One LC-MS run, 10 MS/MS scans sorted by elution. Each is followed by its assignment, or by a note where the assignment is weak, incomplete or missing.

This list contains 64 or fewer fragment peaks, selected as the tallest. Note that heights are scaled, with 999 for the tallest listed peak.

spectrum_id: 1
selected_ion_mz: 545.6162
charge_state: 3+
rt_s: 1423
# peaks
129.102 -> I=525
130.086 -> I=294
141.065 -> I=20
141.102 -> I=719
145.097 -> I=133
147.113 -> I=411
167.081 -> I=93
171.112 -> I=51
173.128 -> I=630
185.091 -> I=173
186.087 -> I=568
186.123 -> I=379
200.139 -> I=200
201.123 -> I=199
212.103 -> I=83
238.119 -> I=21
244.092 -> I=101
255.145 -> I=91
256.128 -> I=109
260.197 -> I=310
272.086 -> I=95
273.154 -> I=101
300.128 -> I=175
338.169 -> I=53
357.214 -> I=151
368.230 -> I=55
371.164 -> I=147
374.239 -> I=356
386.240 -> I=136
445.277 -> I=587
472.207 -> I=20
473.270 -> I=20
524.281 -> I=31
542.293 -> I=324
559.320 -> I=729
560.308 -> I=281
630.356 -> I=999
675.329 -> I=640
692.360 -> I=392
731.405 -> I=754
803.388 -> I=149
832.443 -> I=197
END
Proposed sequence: (+57.02)-KSISSDQTTANANIK (prob. 0.70) / K(+57.02)SISSDQTTANANIK (prob. 0.15)
Precursor neutral mass: 1633.827 Da
Fragment ions (top candidate):
y1-H2O 129.102
y1-NH3 130.086
y1 147.113
int. SI-CO 173.128
int. AN 186.087
b1 186.123
int. SI 201.123
int. DQ 244.092
b2-H2O 255.145
b2-NH3 256.128
y2 260.197
b2 273.154
int. NAN 300.128
b6^2 338.169
y3-NH3 357.214
b3-H2O 368.230
int. ANAN 371.164
y3 374.239
b3 386.240
y4 445.277
b4 473.270
b5-H2O 542.293
y5 559.320
b5 560.308
y6 630.356
b6 675.329
y7 731.405
b7 803.388
y8 832.443

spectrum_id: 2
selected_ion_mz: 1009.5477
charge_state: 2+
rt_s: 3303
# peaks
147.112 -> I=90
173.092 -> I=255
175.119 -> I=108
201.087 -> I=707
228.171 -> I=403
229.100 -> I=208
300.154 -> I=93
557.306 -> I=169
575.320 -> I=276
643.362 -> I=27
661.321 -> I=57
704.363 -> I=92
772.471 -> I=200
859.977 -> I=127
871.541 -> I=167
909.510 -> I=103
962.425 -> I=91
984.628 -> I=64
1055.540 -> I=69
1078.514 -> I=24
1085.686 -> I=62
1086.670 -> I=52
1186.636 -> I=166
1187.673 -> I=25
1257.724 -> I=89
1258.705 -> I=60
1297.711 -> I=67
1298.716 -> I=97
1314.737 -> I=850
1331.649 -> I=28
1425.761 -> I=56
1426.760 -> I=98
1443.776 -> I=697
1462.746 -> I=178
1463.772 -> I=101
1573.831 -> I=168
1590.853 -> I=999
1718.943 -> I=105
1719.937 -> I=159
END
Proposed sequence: AEVKFEGD(+57.02)TLVNRIELK (prob. 0.90)
Modified residues: carbamidomethylation on D8; Intensity explained: 84%; From protein: Green fluorescent protein (GFP, P42212); Precursor neutral mass: 2017.081 Da
Fragment ions:
y1 147.112
a2 173.092
b2 201.087
int. VK 228.171
b3 300.154
b5-H2O 557.306
b5 575.320
b6 704.363
y6 772.471
y14^2 859.977
y7 871.541
y15^2 909.510
y8 984.628
y9 1085.686
y10 1257.724
y11-NH3 1297.711
y11-NH3 M+1 1298.716
y11 1314.737
y12-H2O 1425.761
y12-NH3 1426.760
y12 1443.776
y13-NH3 1573.831
y13 1590.853
y14 1718.943
y14 M+1 1719.937

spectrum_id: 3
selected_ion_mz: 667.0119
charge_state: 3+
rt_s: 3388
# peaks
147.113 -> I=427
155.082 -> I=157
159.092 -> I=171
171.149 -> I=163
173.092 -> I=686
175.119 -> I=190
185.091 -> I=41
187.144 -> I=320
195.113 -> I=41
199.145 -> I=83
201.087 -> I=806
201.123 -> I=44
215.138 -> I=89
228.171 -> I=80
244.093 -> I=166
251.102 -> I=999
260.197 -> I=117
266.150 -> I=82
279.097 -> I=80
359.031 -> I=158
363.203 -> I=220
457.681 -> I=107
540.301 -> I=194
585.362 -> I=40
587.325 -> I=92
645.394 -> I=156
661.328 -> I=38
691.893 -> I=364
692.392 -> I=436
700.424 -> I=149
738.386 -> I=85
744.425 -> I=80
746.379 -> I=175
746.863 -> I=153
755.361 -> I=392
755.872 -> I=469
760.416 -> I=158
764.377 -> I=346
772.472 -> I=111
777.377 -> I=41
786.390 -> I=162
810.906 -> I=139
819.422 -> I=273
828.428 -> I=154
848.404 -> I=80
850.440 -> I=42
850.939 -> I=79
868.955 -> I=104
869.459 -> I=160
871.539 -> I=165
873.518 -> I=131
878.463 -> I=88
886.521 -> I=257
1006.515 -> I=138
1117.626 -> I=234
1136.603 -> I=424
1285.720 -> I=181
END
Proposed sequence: AEVKFEGDTLVNRIELK + a calcium ion in place of two protons (+37.947 Da) (site open) (prob. 0.90)
From protein: Green fluorescent protein (GFP, P42212); Precursor neutral mass: 1998.014 Da
Fragment ions:
y1 147.113
a2 173.092
b2 201.087
y2 260.197
b8^2 457.681
y6 772.472
y13^2 786.390
y14^2 850.440
y14^2 M+1 850.939
y7 871.539

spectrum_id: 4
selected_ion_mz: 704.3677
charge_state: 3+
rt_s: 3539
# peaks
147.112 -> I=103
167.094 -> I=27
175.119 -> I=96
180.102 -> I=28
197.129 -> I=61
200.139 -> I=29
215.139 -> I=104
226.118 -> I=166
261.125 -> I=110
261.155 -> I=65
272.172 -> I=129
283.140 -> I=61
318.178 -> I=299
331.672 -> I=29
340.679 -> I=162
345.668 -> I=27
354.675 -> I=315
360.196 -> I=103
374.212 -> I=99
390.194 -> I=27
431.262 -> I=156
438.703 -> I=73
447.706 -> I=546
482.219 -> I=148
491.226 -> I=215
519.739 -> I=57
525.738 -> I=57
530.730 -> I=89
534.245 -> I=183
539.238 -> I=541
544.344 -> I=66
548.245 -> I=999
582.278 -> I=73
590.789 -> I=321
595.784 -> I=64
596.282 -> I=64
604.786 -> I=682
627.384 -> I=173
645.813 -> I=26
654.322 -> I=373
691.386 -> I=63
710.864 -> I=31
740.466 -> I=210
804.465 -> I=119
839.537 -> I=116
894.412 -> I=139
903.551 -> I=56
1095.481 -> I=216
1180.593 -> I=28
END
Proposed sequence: ELRD(+57.02)HADSNIVIM(+15.99)LIGNK (prob. 0.35) / E(+57.02)LRDHADSNIVIM(+15.99)LIGNK (prob. 0.20) / ELRDH(+57.02)ADSNIVIM(+15.99)LIGNK (prob. 0.15)
Precursor neutral mass: 2110.081 Da
Fragment ions (top candidate):
y1 147.112
a2 215.139
int. IM(+15.99) 261.125
y2 261.155
y3 318.178
b5-H2O^2 345.668
b5^2 354.675
int. VIM(+15.99) 360.196
int. IM(+15.99)L 374.212
b6^2 390.194
y4 431.262
b7-H2O^2 438.703
b7^2 447.706
b8-H2O^2 482.219
b8^2 491.226
b9-H2O^2 539.238
y5 544.344
b9^2 548.245
b10-H2O^2 595.784
b10-H2O^2 M+1 596.282
b10^2 604.786
y6-CH4SO 627.384
b11-NH3^2 645.813
b11^2 654.322
y6 691.386
b12^2 710.864
y7-CH4SO 740.466
y7 804.465
y8-CH4SO 839.537
b7 894.412
b9 1095.481

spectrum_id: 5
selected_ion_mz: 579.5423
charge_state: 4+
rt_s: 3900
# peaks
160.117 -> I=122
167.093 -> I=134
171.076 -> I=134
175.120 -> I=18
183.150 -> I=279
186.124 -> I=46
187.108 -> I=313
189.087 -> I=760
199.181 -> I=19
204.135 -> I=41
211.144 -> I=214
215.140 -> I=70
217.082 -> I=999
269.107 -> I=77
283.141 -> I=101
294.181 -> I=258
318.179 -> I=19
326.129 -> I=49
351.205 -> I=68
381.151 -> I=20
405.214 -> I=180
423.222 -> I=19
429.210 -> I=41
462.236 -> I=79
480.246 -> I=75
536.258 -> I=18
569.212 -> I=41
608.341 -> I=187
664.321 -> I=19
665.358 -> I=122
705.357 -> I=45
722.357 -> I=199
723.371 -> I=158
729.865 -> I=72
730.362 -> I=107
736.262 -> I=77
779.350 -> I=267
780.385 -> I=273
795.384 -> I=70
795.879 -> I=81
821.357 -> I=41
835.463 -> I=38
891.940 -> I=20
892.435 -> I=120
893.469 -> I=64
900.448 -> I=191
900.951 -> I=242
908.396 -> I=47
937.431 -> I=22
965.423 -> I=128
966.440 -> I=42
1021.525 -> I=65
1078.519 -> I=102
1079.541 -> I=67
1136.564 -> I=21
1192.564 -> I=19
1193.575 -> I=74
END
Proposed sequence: SVSELPIMH(+57.02)QDWLNGKEFK (prob. 0.40) / SVSELPIMHQD(+57.02)WLNGKEFK (prob. 0.30)
Precursor neutral mass: 2314.140 Da
Fragment ions (top candidate):
b2 187.108
y2 294.181
y3-H2O 405.214
y3 423.222
int. NGKE 429.210
int. GKEF 462.236
int. MH(+57.02)QD 569.212
y5 608.341
int. PIMH(+57.02)Q 664.321
y6-NH3 705.357
y11^2 729.865
y11^2 M+1 730.362
int. PIMH(+57.02)QD 779.350
y12^2 795.384
y12^2 M+1 795.879
y7 835.463
y14-NH3^2 891.940
y14^2 900.448
y14^2 M+1 900.951
y16^2 1021.525
y9 1136.564

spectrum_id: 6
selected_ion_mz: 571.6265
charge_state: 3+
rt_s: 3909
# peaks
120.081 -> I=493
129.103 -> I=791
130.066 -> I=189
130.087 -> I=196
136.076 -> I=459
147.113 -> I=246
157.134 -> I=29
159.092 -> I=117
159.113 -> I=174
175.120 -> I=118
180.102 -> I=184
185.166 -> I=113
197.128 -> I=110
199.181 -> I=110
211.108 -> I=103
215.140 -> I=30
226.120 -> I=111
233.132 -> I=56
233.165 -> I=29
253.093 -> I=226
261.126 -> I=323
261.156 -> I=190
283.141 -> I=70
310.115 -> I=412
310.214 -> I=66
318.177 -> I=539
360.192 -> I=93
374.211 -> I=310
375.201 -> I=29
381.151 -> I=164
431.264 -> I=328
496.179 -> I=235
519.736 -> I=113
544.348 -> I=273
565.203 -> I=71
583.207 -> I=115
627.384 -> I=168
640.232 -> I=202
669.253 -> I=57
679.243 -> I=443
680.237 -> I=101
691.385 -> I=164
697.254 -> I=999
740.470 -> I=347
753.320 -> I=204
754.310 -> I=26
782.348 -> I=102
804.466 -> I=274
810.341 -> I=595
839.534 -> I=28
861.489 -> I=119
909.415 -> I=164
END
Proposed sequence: (+57.02)-DHADSNIVIM(+15.99)LIGNK (prob. 0.65) / D(+57.02)HADSNIVIM(+15.99)LIGNK (prob. 0.05)
Precursor neutral mass: 1711.858 Da
Fragment ions (top candidate):
y1-H2O 129.103
y1-NH3 130.087
y1 147.113
int. IM(+15.99)-CO 233.132
int. IM(+15.99) 261.126
y2 261.156
b2 310.115
y3 318.177
int. IM(+15.99)L 374.211
b3 381.151
y4 431.264
b4 496.179
y5 544.348
b5-H2O 565.203
b5 583.207
y6-CH4SO 627.384
b6-H2O 679.243
b6-NH3 680.237
y6 691.385
b6 697.254
y7-CH4SO 740.470
a7 782.348
y7 804.466
b7 810.341
y8-CH4SO 839.534
b8 909.415

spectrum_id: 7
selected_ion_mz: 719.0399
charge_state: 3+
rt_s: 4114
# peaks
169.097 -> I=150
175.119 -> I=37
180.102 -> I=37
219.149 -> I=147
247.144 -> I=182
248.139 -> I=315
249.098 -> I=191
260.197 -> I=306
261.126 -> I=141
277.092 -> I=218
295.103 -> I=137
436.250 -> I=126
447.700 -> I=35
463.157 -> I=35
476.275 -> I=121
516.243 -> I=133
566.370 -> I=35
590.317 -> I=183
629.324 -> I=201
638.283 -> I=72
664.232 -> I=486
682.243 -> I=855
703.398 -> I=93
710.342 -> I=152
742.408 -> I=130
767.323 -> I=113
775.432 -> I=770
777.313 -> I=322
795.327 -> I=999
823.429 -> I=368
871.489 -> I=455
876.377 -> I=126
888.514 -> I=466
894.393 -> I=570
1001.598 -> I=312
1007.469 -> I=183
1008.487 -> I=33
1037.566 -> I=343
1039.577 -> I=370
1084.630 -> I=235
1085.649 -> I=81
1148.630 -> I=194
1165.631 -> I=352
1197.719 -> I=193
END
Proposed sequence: (+42.01)-DHADSNIVIM(+15.99)LIGNKTDLK (prob. 0.85)
Modified residues: acetylation on the N-terminus and oxidation on M10; Intensity explained: 68%; Precursor neutral mass: 2154.098 Da
Fragment ions:
y2 260.197
int. IM(+15.99) 261.126
b2-H2O 277.092
b2 295.103
y8-NH3^2 436.250
b8^2 447.700
b4-H2O 463.157
y4 476.275
b6-H2O 664.232
b6 682.243
b13-H2O^2 710.342
y7 775.432
b7-H2O 777.313
b7 795.327
y8-NH3 871.489
b8-H2O 876.377
y8 888.514
b8 894.393
y9 1001.598
b9 1007.469
y10-CH4SO 1084.630
y10 1148.630
y11-CH4SO 1197.719

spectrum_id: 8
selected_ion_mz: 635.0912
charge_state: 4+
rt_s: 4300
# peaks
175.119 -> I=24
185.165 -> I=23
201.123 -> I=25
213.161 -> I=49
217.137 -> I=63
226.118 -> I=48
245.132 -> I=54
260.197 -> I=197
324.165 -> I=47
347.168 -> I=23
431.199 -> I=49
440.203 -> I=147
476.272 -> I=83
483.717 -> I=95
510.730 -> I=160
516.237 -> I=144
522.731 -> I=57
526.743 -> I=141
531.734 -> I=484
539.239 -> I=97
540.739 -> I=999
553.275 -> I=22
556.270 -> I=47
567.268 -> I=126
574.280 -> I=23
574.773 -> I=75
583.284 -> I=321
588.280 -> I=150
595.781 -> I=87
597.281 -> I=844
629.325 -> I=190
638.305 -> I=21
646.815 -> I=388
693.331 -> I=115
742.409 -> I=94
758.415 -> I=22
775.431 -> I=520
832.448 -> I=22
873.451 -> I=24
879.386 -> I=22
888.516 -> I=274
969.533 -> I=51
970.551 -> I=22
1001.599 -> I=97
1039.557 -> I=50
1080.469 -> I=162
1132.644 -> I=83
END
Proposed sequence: (+42.01)-ELRDHADSNIVIMLIGNKTDLK (prob. 0.80)
Precursor neutral mass: 2536.336 Da
Fragment ions:
int. IV-CO 185.165
int. IV 213.161
int. IM-CO 217.137
int. IM 245.132
y2 260.197
b5^2 347.168
b7-H2O^2 431.199
b7^2 440.203
y4 476.272
b8^2 483.717
b9-H2O^2 531.734
b9^2 540.739
b4 556.270
b10-H2O^2 588.280
b10^2 597.281
b11-NH3^2 638.305
b11^2 646.815
b5 693.331
y7 775.431
b15-NH3^2 873.451
y8 888.516
y9 1001.599
b9 1080.469
y10 1132.644

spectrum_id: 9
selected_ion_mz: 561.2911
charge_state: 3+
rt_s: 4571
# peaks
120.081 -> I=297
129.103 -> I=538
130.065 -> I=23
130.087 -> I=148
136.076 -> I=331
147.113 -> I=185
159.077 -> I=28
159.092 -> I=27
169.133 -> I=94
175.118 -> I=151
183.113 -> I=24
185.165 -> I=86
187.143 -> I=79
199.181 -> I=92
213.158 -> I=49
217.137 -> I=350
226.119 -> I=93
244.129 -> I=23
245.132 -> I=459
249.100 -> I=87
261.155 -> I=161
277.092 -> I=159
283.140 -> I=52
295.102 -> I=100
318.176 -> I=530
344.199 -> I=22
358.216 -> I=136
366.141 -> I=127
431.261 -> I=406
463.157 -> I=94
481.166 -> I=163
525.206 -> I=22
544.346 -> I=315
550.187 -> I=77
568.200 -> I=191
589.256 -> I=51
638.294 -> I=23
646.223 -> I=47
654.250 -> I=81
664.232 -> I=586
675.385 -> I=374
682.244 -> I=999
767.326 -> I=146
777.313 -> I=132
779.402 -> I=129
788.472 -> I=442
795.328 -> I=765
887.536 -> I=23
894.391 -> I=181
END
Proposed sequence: (+42.01)-DHADSNIVIMLIGNK (prob. 0.90)
Modified residues: acetylation on the N-terminus; Intensity explained: 83%; Precursor neutral mass: 1680.851 Da
Fragment ions:
y1-H2O 129.103
y1-NH3 130.087
y1 147.113
int. IV-CO 185.165
int. IV 213.158
int. IM-CO 217.137
y2-NH3 244.129
int. IM 245.132
y2 261.155
b2-H2O 277.092
b2 295.102
y3 318.176
int. VIM 344.199
int. IML 358.216
b3 366.141
y4 431.261
b4-H2O 463.157
b4 481.166
y5 544.346
b5-H2O 550.187
b5 568.200
a6 654.250
b6-H2O 664.232
y6 675.385
b6 682.244
a7 767.326
b7-H2O 777.313
y7 788.472
b7 795.328
y8 887.536
b8 894.391

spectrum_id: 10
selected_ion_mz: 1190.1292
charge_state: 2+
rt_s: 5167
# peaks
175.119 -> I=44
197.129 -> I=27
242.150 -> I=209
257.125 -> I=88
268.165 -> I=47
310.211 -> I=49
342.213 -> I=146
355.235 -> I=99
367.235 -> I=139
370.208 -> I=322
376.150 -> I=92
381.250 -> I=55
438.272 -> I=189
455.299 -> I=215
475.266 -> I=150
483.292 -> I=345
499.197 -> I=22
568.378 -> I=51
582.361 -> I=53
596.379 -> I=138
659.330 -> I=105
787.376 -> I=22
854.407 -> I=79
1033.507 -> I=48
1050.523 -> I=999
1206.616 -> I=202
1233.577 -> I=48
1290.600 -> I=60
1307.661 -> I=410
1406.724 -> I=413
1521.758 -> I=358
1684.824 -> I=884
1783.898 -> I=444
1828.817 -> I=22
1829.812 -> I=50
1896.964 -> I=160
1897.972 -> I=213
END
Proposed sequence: GALGALLVYDVTK(+27.99)PTTFENVSR (prob. 0.90)
Modified residues: formylation on K13; Intensity explained: 83%; Precursor neutral mass: 2378.244 Da
Fragment ions:
y1 175.119
b3 242.150
a5 342.213
int. LGAL 355.235
b5 370.208
a6 455.299
y4 475.266
b6 483.292
b7 596.379
y9-NH3 1033.507
y9 1050.523
y10 1206.616
y11 1307.661
y12 1406.724
y13 1521.758
y14 1684.824
y15 1783.898
y16 1896.964
y16 M+1 1897.972

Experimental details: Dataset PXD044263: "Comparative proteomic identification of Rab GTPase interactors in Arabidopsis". The sample is from Arabidopsis thaliana. The study sought candidate interactors of post-Golgi Rab GTPases in Arabidopsis roots. GFP-tagged RAB-A5c, RAB-A2a and RAB-G3f were pulled down with anti-GFP beads from crosslinked microsomes, with untagged wild-type Col-0 plants as control, about three replicates per line. Interactor lists were ranked by comparing the proteomes. Sample conditions: strain: Col-0; material: roots; treatment: naphthyl acetic acid; dose: 5 µM; time: 3 days after treatment (17 days growth); medium: 0.3x Murashige and Skoog, 1% sucrose, liquid; extract: anti-GFP co-immunoprecipitation of crosslinked microsomes. The proteins were cleaved with trypsin. MS used: Q Exactive.